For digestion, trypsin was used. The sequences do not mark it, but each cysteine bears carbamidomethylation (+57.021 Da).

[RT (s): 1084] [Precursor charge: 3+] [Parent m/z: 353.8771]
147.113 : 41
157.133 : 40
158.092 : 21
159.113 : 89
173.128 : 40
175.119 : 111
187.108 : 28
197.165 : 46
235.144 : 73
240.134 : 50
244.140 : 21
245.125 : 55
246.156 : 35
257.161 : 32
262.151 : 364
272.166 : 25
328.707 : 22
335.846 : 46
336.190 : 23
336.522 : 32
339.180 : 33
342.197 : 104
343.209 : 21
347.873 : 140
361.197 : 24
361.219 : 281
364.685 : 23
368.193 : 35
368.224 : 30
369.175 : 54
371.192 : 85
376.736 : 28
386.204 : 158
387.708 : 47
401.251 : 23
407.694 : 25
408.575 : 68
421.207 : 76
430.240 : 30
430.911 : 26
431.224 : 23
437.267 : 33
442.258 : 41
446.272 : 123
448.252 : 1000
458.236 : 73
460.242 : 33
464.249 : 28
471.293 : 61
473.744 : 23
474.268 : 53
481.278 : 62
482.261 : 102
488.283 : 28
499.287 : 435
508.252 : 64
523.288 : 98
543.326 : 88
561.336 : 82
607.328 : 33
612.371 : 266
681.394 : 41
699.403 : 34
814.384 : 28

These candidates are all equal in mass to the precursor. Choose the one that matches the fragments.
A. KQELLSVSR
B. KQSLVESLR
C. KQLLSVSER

A
Tally of matched b and y ions: 10 for A, 2 for B and 2 for C.

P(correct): 0.99
Fragment matches:
158.092: y1-NH3
159.113: internal SV-CO
175.119: y1
187.108: internal SV
240.134: b2-NH3
244.140: y2-H2O
245.125: y2-NH3
257.161: b2
262.151: y2
272.166: y5-H2O++
328.707: y6-H2O++
343.209: y3-H2O
347.873: parent-H2O+++
361.219: y3
368.193: b3-H2O
369.175: b3-NH3
371.192: internal QEL
386.204: b3
430.240: y4-H2O
431.224: y4-NH3
448.252: y4
471.293: a4
481.278: b4-H2O
482.261: b4-NH3
499.287: b4
543.326: y5-H2O
561.336: y5
612.371: b5
681.394: b6-H2O
699.403: b6